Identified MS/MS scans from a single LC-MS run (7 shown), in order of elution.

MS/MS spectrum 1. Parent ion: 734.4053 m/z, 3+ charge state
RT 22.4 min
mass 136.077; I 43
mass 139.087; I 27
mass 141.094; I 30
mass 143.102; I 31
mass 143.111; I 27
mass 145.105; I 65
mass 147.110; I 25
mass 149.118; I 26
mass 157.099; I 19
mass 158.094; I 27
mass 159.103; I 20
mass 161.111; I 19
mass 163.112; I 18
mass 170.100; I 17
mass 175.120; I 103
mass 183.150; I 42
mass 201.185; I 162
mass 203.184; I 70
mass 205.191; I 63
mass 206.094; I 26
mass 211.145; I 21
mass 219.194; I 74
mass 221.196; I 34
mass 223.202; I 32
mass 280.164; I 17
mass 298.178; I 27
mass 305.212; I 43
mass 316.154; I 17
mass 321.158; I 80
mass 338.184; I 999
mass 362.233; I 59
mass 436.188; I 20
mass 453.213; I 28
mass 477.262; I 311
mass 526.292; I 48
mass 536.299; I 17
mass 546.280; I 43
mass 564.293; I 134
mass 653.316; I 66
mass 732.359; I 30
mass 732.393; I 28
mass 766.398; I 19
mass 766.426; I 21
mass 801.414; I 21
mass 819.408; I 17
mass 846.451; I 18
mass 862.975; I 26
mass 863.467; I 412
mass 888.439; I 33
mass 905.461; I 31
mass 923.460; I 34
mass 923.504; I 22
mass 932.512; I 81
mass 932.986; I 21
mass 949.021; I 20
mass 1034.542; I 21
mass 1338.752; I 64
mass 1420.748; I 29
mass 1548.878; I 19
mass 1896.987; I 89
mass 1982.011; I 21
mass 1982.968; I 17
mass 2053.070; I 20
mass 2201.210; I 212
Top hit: [iTRAQ8plex]-GDSPASSK[iTRAQ8plex]PISIDYR
Reliability: very high, 99%
Bond coverage: 11 of 14 | Source protein: Fibronectin (FN1, A0ABI7ZUC0) | Observed mass: 2200.194 Da | Order not shown by the fragments: P4-A5, S7-K8, S11-I12
Annotation: y1 +R at 175.120; y2 +Y at 338.184; y3 +D at 453.213; y5 +SI at 653.316; y6 +I at 766.398; y7 +P at 863.467; y13++ at 862.975; b1 +[iTRAQ8plex]-G at 362.233; b2 +D at 477.262; b3 +S at 564.293; b5 +PA at 732.393; b6 +S at 819.408; b8 +SK[iTRAQ8plex] at 1338.752; b10 +PI at 1548.878; b13++ +SID at 932.512; y1-NH3 at 158.094; y2-NH3 at 321.158; y3-NH3 at 436.188; y7-NH3 at 846.451; b3-H2O at 546.280; b6-H2O at 801.414; b7-H2O at 888.439; b10-NH3++ at 766.426; b13-H2O++ at 923.504; a3 at 536.299; prec at 2201.210; internal PI-CO at 183.150; internal PI at 211.145; internal PIS-H2O at 280.164; internal PIS at 298.178; imm(Y) at 136.077; cleaved tag at 305.212

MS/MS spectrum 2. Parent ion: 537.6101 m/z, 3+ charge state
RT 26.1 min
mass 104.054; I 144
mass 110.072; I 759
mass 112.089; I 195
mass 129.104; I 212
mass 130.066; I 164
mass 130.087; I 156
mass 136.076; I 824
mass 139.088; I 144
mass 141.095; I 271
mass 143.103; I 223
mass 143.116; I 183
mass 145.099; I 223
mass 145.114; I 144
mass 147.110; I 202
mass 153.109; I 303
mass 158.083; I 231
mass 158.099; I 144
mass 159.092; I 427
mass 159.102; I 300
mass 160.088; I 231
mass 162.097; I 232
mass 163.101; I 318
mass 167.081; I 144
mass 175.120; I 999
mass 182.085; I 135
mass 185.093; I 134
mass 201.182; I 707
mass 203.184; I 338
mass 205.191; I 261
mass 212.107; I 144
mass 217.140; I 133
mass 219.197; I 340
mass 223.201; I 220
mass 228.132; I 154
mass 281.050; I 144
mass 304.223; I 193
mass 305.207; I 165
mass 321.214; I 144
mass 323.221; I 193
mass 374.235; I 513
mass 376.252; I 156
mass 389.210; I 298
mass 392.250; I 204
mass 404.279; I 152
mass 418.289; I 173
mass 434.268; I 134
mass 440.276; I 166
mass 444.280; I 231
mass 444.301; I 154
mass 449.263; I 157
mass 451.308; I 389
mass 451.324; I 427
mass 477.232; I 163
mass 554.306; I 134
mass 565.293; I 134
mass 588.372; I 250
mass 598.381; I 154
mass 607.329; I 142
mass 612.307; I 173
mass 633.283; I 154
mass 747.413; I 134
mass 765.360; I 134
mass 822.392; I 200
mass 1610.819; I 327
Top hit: [iTRAQ8plex]-RPFSWEDVDR
Reliability: high, 90%
Bond coverage: 4 of 9 | Source protein: Bromodomain containing 1 (BRD1, A0ABI7YFT4) | Observed mass: 1609.808 Da | Order not shown by the fragments: R1-W5, V8-D9
Annotation: y1 +R at 175.120; y3 +VD at 389.210; y5 +ED at 633.283; b6++ at 554.306; prec at 1610.819; imm(W) at 159.092

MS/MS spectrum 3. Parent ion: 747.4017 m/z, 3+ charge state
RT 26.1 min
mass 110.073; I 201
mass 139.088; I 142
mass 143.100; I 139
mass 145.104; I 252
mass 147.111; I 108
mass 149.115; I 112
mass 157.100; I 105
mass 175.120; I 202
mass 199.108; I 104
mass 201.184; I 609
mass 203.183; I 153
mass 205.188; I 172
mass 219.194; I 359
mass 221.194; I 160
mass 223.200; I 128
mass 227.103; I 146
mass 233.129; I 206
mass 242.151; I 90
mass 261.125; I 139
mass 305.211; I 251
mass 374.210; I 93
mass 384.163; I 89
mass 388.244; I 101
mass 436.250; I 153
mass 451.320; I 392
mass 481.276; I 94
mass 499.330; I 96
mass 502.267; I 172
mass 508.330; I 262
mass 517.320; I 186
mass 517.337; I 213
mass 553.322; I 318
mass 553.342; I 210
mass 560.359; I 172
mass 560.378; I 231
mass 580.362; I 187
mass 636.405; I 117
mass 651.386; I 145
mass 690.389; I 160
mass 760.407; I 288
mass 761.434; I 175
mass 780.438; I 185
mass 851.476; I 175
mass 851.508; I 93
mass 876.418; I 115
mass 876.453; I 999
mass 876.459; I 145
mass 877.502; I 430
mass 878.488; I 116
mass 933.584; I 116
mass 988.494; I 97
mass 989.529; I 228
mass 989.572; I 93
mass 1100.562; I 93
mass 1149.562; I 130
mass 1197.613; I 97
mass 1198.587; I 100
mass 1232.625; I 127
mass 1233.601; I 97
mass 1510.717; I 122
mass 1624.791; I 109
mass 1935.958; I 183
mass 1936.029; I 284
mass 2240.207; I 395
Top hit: [iTRAQ8plex]-MGTPVPRPPQDMGQIGVR
Reliability: high, 90%
Bond coverage: 5 of 17 | Source protein: PSP proline-rich domain-containing protein (SF3B2, A0ABI8ART7) | Observed mass: 2239.183 Da | Order not shown by the fragments: G2-R7, P9-D11, M12-V17
Annotation: y1 +R at 175.120; y7 at 760.407; y10 +PQD at 1100.562; y11 +P at 1197.613; b1 +[iTRAQ8plex]-M at 436.250; prec at 2240.207

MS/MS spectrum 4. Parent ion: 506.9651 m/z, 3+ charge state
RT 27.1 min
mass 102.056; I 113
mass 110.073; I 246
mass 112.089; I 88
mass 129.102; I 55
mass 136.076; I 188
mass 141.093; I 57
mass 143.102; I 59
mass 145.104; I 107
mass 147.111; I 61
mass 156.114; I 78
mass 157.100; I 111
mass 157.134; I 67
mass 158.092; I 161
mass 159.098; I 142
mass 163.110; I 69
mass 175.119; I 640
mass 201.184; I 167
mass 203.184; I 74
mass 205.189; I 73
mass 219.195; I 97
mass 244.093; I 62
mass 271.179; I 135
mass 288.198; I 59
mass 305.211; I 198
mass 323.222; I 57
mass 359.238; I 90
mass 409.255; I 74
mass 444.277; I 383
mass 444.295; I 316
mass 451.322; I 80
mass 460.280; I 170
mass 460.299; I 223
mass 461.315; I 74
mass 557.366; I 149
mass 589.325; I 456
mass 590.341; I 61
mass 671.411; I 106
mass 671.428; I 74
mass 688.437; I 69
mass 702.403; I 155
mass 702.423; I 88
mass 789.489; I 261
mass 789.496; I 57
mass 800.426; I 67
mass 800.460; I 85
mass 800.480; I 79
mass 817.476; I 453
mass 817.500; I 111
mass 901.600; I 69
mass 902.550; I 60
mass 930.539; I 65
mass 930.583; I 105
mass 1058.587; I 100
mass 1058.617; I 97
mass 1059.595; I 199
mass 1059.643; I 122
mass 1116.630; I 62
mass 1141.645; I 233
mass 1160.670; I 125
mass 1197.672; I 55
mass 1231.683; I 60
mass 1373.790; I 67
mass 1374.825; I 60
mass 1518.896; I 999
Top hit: [iTRAQ8plex]-RLNEIETALR
Reliability: very high, 99%
Bond coverage: 8 of 9 | Source protein: Molecule interacting with CasL protein 1 (MICAL1, A0ABI7VWA0) | Observed mass: 1517.873 Da | Order not shown by the fragments: L2-N3
Annotation: y1 +R at 175.119; y2 +L at 288.198; y3 +A at 359.238; y4 +T at 460.280; y5 +E at 589.325; y6 +I at 702.423; y9 +LNE at 1058.587; b1 +[iTRAQ8plex]-R at 461.315; b3 +LN at 688.437; b4 +E at 817.476; b5 +I at 930.583; b6 +E at 1059.595; b7 +T at 1160.670; b8 +A at 1231.683; y1-NH3 at 158.092; y2-NH3 at 271.179; b2-NH3 at 557.366; b3-NH3 at 671.411; b4-NH3 at 800.460; a4 at 789.489; imm(E) at 102.056; cleaved tag at 305.211

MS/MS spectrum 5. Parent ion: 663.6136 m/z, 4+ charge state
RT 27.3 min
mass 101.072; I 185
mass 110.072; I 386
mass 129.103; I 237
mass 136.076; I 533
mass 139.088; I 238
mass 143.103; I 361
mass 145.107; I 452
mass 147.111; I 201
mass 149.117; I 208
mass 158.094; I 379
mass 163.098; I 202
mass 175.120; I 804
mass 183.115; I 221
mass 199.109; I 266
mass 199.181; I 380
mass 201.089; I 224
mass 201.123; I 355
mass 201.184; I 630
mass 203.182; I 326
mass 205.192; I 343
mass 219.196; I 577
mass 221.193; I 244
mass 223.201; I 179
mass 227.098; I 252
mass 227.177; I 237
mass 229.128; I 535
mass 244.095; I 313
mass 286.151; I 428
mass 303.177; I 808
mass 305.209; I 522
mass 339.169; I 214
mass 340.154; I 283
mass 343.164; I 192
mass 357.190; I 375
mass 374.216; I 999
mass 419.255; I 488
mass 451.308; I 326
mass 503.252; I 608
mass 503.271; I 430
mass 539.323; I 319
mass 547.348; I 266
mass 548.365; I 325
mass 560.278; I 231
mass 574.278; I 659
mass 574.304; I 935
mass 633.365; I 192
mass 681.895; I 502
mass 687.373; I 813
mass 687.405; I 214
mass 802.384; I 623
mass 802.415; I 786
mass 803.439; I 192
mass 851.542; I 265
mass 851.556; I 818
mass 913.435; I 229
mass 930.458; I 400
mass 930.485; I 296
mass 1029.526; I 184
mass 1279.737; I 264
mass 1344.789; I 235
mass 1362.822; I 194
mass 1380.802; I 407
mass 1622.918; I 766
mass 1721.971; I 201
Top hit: [iTRAQ8plex]-NK[iTRAQ8plex]PETTTLEVQDLAEAGAR
Reliability: very high, 99%
Bond coverage: 14 of 18 | Source protein: Organic solute transporter subunit beta (SLC51B, A0ABI7YHP7) | Observed mass: 2650.425 Da | Order not shown by the fragments: P3-E4, L8-E9, G17-A18
Annotation: y1 +R at 175.120; y3 +GA at 303.177; y4 +A at 374.216; y5 +E at 503.252; y6 +A at 574.304; y7 +L at 687.373; y8 +D at 802.415; y9 +Q at 930.458; y10 +V at 1029.526; b1 +[iTRAQ8plex]-N at 419.255; b2 +K[iTRAQ8plex] at 851.556; b4++ +PE at 539.323; b6 +TT at 1279.737; b7 +T at 1380.802; b9 +LE at 1622.918; b10 +V at 1721.971; y1-NH3 at 158.094; y2-NH3 at 229.128; y3-NH3 at 286.151; y4-NH3 at 357.190; y9-NH3 at 913.435; b7-H2O++ at 681.895; b9-NH3++ at 803.439; internal AE at 201.089; imm(Q) at 101.072

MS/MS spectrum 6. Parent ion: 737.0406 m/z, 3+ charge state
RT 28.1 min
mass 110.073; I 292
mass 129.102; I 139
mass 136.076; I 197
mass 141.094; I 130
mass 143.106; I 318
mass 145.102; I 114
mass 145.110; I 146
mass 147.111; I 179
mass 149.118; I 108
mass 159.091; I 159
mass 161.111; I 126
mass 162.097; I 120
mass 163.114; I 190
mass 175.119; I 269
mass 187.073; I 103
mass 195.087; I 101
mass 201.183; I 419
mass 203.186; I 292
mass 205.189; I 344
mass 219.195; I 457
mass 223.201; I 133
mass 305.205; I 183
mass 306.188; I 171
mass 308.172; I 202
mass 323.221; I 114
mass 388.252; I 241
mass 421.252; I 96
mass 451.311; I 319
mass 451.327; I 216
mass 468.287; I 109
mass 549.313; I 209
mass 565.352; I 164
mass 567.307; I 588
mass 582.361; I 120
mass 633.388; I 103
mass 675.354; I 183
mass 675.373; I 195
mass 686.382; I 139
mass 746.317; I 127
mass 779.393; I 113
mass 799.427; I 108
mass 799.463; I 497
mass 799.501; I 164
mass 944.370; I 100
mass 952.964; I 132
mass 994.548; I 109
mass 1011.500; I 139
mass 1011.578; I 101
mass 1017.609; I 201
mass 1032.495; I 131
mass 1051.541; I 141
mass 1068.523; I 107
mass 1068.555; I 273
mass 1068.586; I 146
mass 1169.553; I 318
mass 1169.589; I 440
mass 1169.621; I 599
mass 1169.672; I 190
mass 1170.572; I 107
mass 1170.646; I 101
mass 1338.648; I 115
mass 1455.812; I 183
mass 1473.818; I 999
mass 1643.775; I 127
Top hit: [iTRAQ8plex]-FDPDRFDDESVMK[iTRAQ8plex]
Reliability: high, 90%
Bond coverage: 4 of 12 | Source protein: Cytochrome P450 family 20 subfamily A member 1 (CYP20A1, A0ABI7ZVH4) | Observed mass: 2208.100 Da | Order not shown by the fragments: F1-D2, P3-D4, R5-V11
Annotation: y1 +K[iTRAQ8plex] at 451.311; y2 +M at 582.361; b2 +[iTRAQ8plex]-FD at 567.307; b4 +PD at 779.393

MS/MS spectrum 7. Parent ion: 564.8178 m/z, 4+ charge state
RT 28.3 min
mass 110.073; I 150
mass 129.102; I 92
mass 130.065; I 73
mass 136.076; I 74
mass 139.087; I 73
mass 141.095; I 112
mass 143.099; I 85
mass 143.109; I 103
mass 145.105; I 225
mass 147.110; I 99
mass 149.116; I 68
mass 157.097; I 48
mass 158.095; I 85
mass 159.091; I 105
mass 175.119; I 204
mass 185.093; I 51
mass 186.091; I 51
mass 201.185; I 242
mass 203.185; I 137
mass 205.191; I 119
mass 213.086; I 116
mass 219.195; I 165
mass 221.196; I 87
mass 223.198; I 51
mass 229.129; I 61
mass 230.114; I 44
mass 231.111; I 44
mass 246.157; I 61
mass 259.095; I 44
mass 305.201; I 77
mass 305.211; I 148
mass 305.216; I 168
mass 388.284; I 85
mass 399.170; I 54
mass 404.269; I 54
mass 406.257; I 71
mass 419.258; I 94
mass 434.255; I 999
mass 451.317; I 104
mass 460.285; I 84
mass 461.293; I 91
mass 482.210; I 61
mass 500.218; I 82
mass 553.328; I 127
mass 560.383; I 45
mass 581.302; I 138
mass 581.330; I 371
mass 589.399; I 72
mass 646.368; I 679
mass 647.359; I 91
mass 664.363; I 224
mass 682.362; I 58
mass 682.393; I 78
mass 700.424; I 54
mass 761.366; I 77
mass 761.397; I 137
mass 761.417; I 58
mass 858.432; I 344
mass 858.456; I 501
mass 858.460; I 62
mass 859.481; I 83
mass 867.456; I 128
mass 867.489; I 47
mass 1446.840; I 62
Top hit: [iTRAQ8plex]-EFTQGVK[iTRAQ8plex]PDWTIAR
Reliability: very high, 99%
Bond coverage: 11 of 13 | Source protein: Matrix AAA peptidase interacting protein 1 (MAIP1, A0ABI7ZYM6) | Observed mass: 2255.242 Da | Order not shown by the fragments: V6-K7, T11-I12
Annotation: y1 +R at 175.119; y2 +A at 246.157; y4 +TI at 460.285; y5 +W at 646.368; y6 +D at 761.397; y7 +P at 858.456; y10 +GVK[iTRAQ8plex] at 1446.840; b1 +[iTRAQ8plex]-E at 434.255; b2 +F at 581.330; b3 +T at 682.362; b5 +QG at 867.456; y1-NH3 at 158.095; y2-NH3 at 229.129; b3-H2O at 664.363; a1 at 406.257; a2 at 553.328; internal GV-CO at 129.102; internal GV at 157.097; internal PD-CO at 185.093; internal PD at 213.086; internal TQ at 230.114; internal PDW at 399.170; internal PDWT at 500.218; internal GVK[iTRAQ8plex] at 589.399; imm(W) at 159.091; cleaved tag at 305.211

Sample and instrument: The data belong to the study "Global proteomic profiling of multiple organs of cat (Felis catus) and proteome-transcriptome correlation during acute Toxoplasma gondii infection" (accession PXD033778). Species: Felis catus. Tissue lysed in urea/thiourea, trypsin digestion, 8-plex iTRAQ labelling, SCX into 20 fractions, nanoLC on C18, TripleTOF 5600 data-dependent acquisition. Sample conditions: time: 7 days post-infection. Protein digestion was performed with trypsin. The spectra were recorded on TripleTOF 5600.